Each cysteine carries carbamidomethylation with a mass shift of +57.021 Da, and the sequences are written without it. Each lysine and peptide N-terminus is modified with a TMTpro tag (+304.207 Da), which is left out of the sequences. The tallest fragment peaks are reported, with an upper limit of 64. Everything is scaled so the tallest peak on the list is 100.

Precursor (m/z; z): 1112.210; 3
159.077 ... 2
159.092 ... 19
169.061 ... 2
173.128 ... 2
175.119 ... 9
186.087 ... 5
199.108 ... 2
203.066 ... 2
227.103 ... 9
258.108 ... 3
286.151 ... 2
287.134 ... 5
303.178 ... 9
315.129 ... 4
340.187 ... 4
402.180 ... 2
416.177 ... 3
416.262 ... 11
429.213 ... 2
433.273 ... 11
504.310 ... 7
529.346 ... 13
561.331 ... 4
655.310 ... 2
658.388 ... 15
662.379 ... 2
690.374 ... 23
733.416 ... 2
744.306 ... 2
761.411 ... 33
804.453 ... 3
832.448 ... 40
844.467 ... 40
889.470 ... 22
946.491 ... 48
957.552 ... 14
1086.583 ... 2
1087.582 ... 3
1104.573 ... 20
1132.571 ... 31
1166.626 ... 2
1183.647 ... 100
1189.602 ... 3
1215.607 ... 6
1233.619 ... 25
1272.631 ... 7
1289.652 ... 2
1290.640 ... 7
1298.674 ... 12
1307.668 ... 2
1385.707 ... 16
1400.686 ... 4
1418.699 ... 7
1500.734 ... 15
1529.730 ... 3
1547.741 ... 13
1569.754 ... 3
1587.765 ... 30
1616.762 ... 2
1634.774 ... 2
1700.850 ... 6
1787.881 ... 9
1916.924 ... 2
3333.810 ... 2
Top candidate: QAGEAAGGWTGQESLSDSDPEIWELLQR (very high, 99%)
Modifications: only the fixed ones; Chemical formula: C138[13C]7H221N37[15N]2O51; Monoisotopic mass: 3333.6074 Da; Explained intensity: 97%; Bond coverage: 26 of 27; Protein: Serine hydroxymethyltransferase (Shmt2, A6HQW0); Residues: 35-62; Precursor neutral mass: 3333.608 Da; Order not fixed by the main ion series: P20-E21
Fragment assignments: y9 (1183.647) | b8 (946.491) | y6 (844.467) | b6 (832.448) | b5 (761.411) | b9 (1132.571) | y13 (1587.765) | b10 (1233.619) | b4 (690.374) | b7 (889.470) | a9 (1104.573) | W immonium (159.092) | y11 (1385.707) | y12 (1500.734) | y5 (658.388) | y7 (957.552) | b13 (1547.741) | y4 (529.346) | y10 (1298.674) | b1 (433.273) | y3 (416.262) | y1 (175.119) | internal PE (227.103) | y2 (303.178) | y15 (1787.881) | b11 (1290.640) | b2 (504.310) | b11-18 (1272.631) | b12 (1418.699) | y14 (1700.850) | b10-18 (1215.607) | internal TGQ (287.134) | internal GQ (186.087) | internal PEI (340.187) | internal GQE (315.129) | b3 (561.331) | b12-18 (1400.686) | internal QE (258.108) | internal TGQE (416.177) | b13-18 (1529.730) | y13-18 (1569.754) | a6 (804.453) | b14-18 (1616.762) | y16 (1916.924) | a4 (662.379) | internal PEIWE (655.310) | b14 (1634.774) | y9-17 (1166.626) | internal PE-28 (199.108) | a5 (733.416) | internal EIW (429.213) | internal GGWT (402.180) | internal TG (159.077) | y2-17 (286.151) | internal SD (203.066)

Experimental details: Taxonomy: Rattus norvegicus. The sample: material: hippocampus; time: young adult (8 weeks old at start); tmt mix: ethanol gavage and water gavage rats; fraction: 14. The peptides come from proteins digested with trypsin. Note that the instrument was Q Exactive HF.